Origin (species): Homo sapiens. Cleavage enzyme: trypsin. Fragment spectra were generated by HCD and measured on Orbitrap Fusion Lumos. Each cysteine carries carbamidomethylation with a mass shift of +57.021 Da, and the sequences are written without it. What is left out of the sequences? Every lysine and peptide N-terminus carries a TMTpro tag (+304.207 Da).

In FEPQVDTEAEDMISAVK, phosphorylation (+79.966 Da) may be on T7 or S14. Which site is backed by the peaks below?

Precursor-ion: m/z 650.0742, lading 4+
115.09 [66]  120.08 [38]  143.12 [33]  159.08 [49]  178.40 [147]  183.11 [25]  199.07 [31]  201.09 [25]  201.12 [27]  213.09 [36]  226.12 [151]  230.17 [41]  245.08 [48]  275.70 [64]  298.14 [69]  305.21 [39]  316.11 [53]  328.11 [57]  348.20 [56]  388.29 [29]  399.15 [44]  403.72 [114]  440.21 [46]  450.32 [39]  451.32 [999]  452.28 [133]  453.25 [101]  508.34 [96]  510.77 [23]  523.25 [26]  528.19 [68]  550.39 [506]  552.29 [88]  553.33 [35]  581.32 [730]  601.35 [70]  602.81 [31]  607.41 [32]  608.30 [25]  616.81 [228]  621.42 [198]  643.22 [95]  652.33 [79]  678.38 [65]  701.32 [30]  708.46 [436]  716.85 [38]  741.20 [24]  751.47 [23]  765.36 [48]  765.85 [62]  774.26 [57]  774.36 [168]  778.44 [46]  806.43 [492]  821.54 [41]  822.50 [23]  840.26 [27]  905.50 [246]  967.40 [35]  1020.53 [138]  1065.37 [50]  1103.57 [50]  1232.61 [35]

The observation of y4 at 708.46 and y5 at 821.54 is consistent with T7 and inconsistent with S14. site: T7 | peptide: FEPQVDT[Phospho]EAEDMISAVK.

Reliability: 99%
Ions assigned: imm F 120.08, int. SA 159.08, int. IS-H2O 183.11, int. EA 201.09, int. IS 201.12, int. PQ 226.12, int. ED 245.08, y2++ 275.70, tag ion 305.21, int. AED 316.11, int. PQVD 440.21, y1 451.32, b1 452.28, y2 550.39, a2 553.33, b2 581.32, y3 621.42, b3 678.38, y4 708.46, a4 778.44, b4 806.43, y5 821.54, b5 905.50, b6 1020.53, b7-H3PO4 1103.57, b8-H3PO4 1232.61